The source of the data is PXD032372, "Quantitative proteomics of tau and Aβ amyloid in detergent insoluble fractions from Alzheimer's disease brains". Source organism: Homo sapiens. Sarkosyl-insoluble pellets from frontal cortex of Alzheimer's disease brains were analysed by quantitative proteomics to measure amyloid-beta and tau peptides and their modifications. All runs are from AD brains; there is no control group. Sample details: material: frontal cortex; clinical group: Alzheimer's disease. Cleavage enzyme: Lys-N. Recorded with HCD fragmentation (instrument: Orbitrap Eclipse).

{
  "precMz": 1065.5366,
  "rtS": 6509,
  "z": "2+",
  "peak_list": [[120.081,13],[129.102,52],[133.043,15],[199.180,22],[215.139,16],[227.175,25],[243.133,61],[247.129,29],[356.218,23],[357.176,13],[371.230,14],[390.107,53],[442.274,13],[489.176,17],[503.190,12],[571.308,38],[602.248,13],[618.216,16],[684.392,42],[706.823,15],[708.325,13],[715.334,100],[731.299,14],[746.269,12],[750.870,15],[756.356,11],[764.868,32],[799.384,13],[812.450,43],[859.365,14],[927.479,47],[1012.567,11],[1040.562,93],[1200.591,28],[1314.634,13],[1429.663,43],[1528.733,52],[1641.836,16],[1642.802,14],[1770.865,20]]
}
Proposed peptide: KIEAELQDIC(+57.02)NDVLELLD (confidence 99%)
Mods: carbamidomethylation on C10 | Elemental formula: C91H152N22O34S | Bonds covered: 12 of 17 | From protein: 14-3-3 protein beta/alpha (YWHAB, P31946) | Species: Homo sapiens | Neutral mass: 2129.059 Da | Order not shown by the fragments: K1-E3, A4-E5, L14-E15, L17-D18
Annotation: 247.13 [y2], 371.23 [b3], 571.31 [b5], 684.39 [b6], 812.45 [b7], 927.48 [b8], 1040.56 [b9], 1200.59 [b10], 1314.63 [b11], 1429.66 [b12], 715.33 [b12++], 1528.73 [b13], 764.87 [b13++], 1770.87 [b15], 706.82 [b12-NH3++], 756.36 [b13-NH3++], 1012.57 [a9], 199.18 [int(LL-CO)], 215.14 [int(IE-CO)], 227.18 [int(LL)], 243.13 [int(IE)], 356.22 [int(LEL)], 357.18 [int(LQD)], 390.11 [int(C(+57.02)ND)], 489.18 [int(C(+57.02)NDV)], 503.19 [int(DIC(+57.02)N)], 133.04 [Imm-C(cam)]